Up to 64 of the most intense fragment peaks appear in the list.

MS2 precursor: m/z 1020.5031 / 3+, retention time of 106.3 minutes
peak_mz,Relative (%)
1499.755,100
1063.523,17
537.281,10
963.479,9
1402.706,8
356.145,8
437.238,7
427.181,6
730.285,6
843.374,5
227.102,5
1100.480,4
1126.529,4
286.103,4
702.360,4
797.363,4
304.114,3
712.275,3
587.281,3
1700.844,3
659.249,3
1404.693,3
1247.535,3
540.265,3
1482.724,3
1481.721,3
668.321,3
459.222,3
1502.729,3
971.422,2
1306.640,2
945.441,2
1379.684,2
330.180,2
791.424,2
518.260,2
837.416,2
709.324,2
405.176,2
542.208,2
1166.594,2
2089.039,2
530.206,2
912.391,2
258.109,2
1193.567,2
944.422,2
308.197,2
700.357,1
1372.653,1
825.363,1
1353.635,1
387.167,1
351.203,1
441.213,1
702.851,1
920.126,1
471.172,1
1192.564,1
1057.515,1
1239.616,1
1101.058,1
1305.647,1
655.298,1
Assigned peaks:
m/z 351.203: y3 +GFK
m/z 537.281: y4 +W
m/z 709.324: y6 +GD
m/z 837.416: y7 +K
m/z 1063.523: y9 +PE
m/z 1192.564: y10 +E
m/z 1305.647: y11 +L
m/z 1402.706: y12 +P
m/z 1499.755: y13 +P
m/z 2089.039: y18
m/z 304.114: b3 +TSD
m/z 530.206: b5 +PE
m/z 659.249: b6 +E
m/z 730.285: b7 +A
m/z 843.374: b8 +L
m/z 971.422: b9 +Q
m/z 1100.480: b10 +E
m/z 1247.535: b11 +F
m/z 1481.721: y13-H2O
m/z 1482.724: y13-NH3
m/z 286.103: b3-H2O
m/z 712.275: b7-H2O
m/z 825.363: b8-H2O
m/z 227.102: int PE
m/z 258.109: int QE
m/z 308.197: int IPP
m/z 356.145: int PEE
m/z 387.167: int QEF-H2O
m/z 405.176: int QEF
m/z 427.181: int PEEA
m/z 437.238: int PPLE
m/z 471.172: int DPEE
m/z 518.260: int LQEF
m/z 540.265: int PEEAL
m/z 668.321: int PEEALQ
m/z 1193.567: y10 13C
Rank 1: TSDPEEALQEFLSIPPLEPEKGDWGFK
Estimated confidence: confident, 99%
Error: +2.1 ppm
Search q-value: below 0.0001
Protein match: COP9 signalosome complex subunit 2 (SMACR_01284, A0A8S8ZWB1)
Location: 43-69
Order not fixed by the main ion series: T1-D3, P4-E5, L12-I14, P19-E20, G22-D23, G25-K27

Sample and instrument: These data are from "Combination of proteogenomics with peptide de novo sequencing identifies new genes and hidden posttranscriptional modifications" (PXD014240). The sample material stems from Sordaria macrospora. Experimental condition: strain: R19027 (wild type); genotype: wild type; genome: PRJNA391581; material: mycelium; time: 7 days; medium: BMM liquid medium; method: trypsin digestion, pH 8. The peptides come from proteins digested with trypsin.